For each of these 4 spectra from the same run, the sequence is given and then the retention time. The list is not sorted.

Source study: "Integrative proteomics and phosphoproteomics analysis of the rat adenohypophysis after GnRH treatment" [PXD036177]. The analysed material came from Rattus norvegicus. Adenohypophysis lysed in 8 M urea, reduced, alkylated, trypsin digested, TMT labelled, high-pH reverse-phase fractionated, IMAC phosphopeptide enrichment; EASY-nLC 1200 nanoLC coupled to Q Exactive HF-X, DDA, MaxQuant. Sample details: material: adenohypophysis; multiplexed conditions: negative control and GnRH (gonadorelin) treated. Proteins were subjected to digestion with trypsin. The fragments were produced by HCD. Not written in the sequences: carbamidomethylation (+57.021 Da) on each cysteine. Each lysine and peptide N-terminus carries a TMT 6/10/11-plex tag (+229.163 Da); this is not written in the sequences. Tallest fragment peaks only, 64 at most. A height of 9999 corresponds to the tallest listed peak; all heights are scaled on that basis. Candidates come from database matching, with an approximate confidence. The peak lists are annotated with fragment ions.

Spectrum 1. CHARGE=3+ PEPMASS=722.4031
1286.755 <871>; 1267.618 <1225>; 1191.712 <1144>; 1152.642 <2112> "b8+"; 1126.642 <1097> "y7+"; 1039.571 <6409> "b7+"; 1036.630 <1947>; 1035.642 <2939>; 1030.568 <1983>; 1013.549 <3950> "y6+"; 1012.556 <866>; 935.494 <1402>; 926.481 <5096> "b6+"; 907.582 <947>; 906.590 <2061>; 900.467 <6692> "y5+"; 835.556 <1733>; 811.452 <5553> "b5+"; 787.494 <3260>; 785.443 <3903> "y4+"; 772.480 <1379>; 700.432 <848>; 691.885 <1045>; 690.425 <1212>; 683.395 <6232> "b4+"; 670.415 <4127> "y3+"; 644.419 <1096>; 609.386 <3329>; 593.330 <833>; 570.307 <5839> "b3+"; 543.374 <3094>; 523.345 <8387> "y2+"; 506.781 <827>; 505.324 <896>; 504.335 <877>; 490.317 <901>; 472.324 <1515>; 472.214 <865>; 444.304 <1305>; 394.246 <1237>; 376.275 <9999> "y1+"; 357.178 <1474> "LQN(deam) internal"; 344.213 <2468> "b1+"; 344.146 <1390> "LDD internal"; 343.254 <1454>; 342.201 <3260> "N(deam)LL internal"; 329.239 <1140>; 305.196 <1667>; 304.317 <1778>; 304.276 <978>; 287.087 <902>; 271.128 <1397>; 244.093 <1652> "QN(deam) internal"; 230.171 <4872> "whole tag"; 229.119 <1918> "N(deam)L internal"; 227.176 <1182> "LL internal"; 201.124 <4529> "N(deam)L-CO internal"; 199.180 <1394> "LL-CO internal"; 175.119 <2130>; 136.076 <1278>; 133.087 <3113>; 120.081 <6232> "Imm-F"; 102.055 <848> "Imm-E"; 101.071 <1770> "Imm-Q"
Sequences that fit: {"NPELQN(deam)LLLDDFFK": 0.99}
RT (min): 54.9

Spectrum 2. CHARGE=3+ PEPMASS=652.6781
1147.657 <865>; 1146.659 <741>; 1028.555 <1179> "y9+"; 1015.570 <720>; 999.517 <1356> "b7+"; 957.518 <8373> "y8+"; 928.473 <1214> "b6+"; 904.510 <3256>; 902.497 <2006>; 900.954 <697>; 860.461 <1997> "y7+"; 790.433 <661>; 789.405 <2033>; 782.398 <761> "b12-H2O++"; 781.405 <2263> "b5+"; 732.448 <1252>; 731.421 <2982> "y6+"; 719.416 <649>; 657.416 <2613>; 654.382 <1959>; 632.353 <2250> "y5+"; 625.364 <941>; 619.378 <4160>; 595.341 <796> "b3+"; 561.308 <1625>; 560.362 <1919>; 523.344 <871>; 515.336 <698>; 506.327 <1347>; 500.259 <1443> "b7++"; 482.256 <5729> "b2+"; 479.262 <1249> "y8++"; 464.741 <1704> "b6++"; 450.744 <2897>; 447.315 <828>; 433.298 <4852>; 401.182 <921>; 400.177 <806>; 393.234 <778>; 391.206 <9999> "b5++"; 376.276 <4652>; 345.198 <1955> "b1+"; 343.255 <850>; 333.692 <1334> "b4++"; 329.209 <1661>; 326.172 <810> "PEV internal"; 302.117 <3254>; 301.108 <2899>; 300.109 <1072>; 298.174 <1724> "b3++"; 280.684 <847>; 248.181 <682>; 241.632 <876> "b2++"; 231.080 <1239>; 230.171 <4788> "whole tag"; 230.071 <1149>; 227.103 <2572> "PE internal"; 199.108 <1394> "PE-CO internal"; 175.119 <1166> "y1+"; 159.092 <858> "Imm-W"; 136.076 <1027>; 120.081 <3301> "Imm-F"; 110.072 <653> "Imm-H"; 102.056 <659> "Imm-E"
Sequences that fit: {"N(deam)HIADFAPEVAWVTR": 0.99}
RT (min): 47.3

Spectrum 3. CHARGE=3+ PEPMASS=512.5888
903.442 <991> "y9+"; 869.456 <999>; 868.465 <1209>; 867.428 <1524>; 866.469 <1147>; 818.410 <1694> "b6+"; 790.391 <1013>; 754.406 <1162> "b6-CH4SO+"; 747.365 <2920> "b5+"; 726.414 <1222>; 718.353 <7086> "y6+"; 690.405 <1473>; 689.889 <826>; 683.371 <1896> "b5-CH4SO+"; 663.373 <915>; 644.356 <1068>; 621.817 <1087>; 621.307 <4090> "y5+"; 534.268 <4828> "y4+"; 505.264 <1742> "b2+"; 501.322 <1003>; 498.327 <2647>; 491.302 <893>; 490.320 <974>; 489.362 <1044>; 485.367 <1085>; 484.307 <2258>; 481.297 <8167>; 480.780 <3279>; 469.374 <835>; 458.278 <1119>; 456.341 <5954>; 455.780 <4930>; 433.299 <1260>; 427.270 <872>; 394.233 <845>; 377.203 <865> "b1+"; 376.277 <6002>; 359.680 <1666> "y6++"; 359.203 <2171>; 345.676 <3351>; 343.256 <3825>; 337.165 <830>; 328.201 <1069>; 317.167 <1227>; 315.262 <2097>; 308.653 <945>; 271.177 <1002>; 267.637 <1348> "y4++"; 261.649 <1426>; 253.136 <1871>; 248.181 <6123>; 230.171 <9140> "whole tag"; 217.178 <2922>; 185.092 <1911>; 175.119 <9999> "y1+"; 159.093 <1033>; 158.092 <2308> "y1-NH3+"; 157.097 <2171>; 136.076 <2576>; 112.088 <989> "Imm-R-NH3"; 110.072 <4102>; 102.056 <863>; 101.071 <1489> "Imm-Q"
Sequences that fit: {"M(ox)QQGGAPSPFDR": 0.99}
RT (min): 22.1

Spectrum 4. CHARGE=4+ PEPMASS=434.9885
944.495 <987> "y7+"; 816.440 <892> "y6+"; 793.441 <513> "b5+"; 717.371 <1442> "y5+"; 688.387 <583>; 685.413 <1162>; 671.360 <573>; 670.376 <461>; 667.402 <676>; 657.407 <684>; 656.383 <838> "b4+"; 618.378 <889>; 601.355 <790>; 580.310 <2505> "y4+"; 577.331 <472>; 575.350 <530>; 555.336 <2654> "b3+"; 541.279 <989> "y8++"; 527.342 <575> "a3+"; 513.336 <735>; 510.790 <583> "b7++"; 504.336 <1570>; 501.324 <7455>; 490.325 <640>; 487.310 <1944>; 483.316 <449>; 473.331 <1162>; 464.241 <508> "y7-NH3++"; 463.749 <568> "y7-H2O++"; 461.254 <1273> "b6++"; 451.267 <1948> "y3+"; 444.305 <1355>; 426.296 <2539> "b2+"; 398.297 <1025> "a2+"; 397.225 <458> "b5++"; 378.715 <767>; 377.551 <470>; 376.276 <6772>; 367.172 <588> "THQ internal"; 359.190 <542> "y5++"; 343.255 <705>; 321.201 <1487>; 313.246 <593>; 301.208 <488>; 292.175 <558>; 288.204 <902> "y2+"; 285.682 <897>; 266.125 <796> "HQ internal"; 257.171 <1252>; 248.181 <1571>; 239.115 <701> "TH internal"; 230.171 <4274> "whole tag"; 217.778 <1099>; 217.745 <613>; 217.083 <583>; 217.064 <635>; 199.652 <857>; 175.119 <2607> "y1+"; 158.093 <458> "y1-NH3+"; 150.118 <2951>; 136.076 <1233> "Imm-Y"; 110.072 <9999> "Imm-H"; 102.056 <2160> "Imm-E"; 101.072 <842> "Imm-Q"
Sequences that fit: {"PVETHQVHEYLR": 0.99}
RT (min): 20.5